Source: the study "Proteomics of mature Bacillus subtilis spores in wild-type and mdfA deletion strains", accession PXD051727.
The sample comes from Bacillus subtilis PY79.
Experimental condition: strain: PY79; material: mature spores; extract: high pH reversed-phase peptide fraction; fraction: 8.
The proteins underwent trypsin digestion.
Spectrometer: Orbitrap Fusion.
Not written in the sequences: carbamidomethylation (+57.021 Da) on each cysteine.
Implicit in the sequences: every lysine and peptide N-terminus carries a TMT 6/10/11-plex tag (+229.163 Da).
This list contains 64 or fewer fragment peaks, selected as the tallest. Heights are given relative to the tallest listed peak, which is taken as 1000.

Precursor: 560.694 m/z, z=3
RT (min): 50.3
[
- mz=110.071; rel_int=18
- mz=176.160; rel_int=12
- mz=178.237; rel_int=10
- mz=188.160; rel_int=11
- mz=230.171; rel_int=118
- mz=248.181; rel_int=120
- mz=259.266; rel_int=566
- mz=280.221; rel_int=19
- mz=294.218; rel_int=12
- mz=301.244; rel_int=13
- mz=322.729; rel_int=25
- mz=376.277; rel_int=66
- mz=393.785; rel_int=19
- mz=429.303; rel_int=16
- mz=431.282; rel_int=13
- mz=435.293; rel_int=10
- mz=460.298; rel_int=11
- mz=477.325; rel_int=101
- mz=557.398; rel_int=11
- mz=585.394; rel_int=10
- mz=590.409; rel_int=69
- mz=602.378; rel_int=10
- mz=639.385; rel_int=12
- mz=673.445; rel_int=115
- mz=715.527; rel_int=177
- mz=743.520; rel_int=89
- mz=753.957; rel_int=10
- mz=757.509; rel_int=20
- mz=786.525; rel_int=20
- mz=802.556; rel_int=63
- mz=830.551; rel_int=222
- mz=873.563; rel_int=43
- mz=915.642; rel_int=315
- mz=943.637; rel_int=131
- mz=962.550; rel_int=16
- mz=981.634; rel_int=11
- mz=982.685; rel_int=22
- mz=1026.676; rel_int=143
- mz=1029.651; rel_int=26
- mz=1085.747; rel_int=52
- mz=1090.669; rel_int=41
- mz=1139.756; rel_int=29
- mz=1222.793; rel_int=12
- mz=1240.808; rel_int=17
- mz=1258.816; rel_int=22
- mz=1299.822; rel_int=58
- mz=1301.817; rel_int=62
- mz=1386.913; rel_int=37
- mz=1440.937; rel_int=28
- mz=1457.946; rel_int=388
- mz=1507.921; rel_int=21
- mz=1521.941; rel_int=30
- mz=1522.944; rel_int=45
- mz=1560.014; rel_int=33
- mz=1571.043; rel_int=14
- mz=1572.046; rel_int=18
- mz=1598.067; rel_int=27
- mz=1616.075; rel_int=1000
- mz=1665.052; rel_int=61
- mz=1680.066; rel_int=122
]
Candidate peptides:
  KGVSIM[+15.9949]ITK | 0.99
Chemical formula: C67[13C]12H141N14[15N]3O19S | Calculated monoisotopic mass: 1679.0624 Da | Observed mass: 1679.060 Da | Order not shown by the fragments: none
Fragment annotation: y_1 at 376.277; y_2 at 477.325; y_3 at 590.409; b_1 2+ at 294.218; b_2 2+ at 322.729; b_3 at 743.520; b_4 at 830.551; b_5 at 943.637; b_6 at 1090.669; b_7 2+ at 602.378; y_2-NH3 at 460.298; y_4-CH4SO at 673.445; y_5-CH4SO at 786.525; y_6-CH4SO at 873.563; y_8-CH4SO at 1029.651; b_6-CH4SO at 1026.676; b_7-CH4SO at 1139.756; b_8-CH4SO at 1240.808; a_3 at 715.527; a_4 at 802.556; a_5 at 915.642; p at 1680.066; whole tag at 230.171